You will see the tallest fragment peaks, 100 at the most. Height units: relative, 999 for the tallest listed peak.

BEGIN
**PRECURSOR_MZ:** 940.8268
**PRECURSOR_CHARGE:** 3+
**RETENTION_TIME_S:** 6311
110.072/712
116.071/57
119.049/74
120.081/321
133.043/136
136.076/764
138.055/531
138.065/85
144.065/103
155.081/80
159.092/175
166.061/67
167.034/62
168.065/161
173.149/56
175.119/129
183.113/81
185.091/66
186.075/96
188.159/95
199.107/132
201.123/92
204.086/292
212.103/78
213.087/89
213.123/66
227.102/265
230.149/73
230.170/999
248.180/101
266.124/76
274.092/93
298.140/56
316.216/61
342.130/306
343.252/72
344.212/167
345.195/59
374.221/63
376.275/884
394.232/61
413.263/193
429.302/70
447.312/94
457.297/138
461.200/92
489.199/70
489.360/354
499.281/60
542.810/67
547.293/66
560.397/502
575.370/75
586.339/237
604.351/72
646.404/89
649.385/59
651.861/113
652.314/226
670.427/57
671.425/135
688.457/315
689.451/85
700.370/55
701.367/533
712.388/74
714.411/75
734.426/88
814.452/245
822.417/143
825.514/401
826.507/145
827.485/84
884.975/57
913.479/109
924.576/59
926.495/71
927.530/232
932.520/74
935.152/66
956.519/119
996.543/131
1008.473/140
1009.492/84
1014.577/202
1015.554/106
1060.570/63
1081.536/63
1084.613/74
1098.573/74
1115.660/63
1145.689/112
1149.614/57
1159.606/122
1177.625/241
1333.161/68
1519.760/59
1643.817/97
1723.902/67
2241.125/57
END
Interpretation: (+229.16)-NLEN(+0.98)LLSYPEDFAC(+57.02)VHQALK(+229.16)
Posterior probability: 0.99
Modifications: a TMT 6/10/11-plex tag on the N-terminus, deamidation on N4, carbamidomethylation on C14 and a TMT 6/10/11-plex tag on K20; Theoretical neutral mass: 2819.4570 Da; Precursor error: +0.6 ppm; Intensity explained: 63%; Backbone bonds with an ion: 16 of 19; From protein: Serpin family G member 1 (SERPING1, A0A8P0NZC4); Position in protein: 320-339; Neutral mass: 2819.459 Da; Order taken from the database: P9-D11, F12-A13
Assigned peaks: 110.072 = immonium H; 120.081 = immonium F; 133.043 = immonium C(cam); 136.076 = immonium Y; 183.113 = internal LS-H2O; 199.107 = internal PE-CO; 201.123 = internal LS; 227.102 = internal PE; 230.170 = whole tag; 266.124 = internal HQ; 316.216 = a1; 342.130 = internal PED; 344.212 = b1; 376.275 = y1; 413.263 = y5++; 429.302 = a2; 457.297 = b2; 489.199 = internal PEDF; 489.360 = y2; 542.810 = y7++; 560.397 = y3; 586.339 = b3; 651.861 = y9++; 671.425 = y4-NH3; 688.457 = y4; 700.370 = y10-H2O++; 701.367 = b4; 814.452 = b5; 822.417 = y12++; 825.514 = y5; 924.576 = y6; 927.530 = b6; 935.152 = prec-NH3+++; 996.543 = b7-H2O; 1014.577 = b7; 1060.570 = y16++; 1084.613 = y7; 1159.606 = b8-H2O; 1177.625 = b8; 1643.817 = y12

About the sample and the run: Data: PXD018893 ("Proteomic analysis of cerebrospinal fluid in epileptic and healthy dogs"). Origin (species): Canis lupus familiaris. Sample details: material: cerebrospinal fluid. Proteolytic enzyme: trypsin. Acquisition instrument: Q Exactive Plus.